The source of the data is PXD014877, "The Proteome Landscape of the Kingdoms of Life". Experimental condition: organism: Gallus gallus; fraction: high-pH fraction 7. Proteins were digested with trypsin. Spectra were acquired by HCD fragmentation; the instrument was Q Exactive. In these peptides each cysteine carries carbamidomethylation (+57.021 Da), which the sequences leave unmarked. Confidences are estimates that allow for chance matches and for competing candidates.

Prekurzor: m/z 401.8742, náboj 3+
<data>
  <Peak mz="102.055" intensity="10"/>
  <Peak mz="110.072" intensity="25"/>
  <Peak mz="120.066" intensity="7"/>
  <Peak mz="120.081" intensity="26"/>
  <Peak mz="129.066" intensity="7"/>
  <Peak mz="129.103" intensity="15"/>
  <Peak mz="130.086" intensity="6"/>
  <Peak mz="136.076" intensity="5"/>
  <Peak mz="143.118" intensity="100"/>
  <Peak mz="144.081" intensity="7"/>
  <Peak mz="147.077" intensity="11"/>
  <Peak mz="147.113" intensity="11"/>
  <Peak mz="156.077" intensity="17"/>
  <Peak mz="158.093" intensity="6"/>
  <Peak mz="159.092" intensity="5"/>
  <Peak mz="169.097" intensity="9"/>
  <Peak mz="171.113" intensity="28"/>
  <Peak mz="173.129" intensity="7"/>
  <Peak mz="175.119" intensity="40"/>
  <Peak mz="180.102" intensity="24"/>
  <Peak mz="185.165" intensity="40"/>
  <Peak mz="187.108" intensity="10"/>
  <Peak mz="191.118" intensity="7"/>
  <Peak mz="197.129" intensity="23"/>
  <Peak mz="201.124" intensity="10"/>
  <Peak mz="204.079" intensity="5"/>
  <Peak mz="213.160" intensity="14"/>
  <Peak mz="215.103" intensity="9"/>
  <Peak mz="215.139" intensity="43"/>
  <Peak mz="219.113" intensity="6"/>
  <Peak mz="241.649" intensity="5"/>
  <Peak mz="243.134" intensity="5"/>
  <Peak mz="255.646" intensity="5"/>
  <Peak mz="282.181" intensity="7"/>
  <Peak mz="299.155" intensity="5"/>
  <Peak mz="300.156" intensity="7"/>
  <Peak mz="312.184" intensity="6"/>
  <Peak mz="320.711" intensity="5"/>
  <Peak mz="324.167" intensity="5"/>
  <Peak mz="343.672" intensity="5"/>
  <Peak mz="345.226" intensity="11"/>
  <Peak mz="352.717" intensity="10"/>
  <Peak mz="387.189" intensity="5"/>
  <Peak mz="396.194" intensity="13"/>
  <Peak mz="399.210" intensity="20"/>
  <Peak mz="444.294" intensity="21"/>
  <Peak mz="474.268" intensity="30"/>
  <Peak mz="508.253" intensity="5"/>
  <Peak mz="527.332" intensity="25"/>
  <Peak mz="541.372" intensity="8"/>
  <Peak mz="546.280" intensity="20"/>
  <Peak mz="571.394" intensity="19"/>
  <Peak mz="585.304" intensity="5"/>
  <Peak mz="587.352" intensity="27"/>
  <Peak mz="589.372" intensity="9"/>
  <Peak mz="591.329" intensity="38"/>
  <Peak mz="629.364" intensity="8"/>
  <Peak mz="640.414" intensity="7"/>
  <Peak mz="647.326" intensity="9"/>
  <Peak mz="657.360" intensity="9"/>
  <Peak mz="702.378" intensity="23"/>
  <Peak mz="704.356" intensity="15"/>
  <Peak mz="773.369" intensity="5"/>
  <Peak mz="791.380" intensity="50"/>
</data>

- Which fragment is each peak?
  Imm-E	102.055
Imm-H	110.072
Imm-F	120.081
a(2)	143.118
y(1)-NH3	158.093
b(2)	171.113
y(1)	175.119
b(3)	300.156
y(5)²⁺	324.167
y(6)-H2O²⁺	343.672
y(7)-H2O²⁺	387.189
y(7)²⁺	396.194
y(3)	399.210
y(9)-H2O²⁺	508.253
y(4)	546.280
y(5)	647.326
y(7)-H2O	773.369
y(7)	791.380

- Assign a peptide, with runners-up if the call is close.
  1) GLEISGTFSHR: 0.99

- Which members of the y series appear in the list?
  y1, y3, y4, y5 and y7.